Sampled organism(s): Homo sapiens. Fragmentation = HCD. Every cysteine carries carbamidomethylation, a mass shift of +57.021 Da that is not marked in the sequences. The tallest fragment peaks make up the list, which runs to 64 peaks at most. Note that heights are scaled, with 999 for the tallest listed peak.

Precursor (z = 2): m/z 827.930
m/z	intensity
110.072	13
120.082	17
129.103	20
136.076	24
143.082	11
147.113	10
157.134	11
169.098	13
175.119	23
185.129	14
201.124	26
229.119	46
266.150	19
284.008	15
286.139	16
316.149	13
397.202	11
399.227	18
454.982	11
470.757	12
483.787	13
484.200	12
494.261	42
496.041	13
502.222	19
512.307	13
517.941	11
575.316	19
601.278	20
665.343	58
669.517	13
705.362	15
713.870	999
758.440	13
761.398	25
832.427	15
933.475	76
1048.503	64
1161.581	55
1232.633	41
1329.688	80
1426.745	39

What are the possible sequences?
VEPPALDTAWVEATR - almost certain, 99%

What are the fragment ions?
int(AL-CO) at 157.13, int(PA) at 169.10, y1 at 175.12, int(AL) at 185.13, a2 at 201.12, b2 at 229.12, int(PPA) at 266.15, b5 at 494.26, y5 at 575.32, y12²⁺ at 665.34, y13-NH3²⁺ at 705.36, y13²⁺ at 713.87, y6 at 761.40, y7 at 832.43, y8 at 933.48, y9 at 1048.50, y10 at 1161.58, y11 at 1232.63, y12 at 1329.69, y13 at 1426.75

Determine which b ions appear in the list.
b2 and b5.

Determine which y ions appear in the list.
y1, y5, y6, y7, y8, y9, y10, y11, y12 and y13.

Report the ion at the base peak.
m/z 713.870 is labelled y13²⁺, which refers to the last 13 residues (PPALDTAWVEATR), charge 2+.

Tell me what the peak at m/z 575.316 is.
That peak, m/z 575.316, is y5: the last 5 residues (VEATR), charge 1+.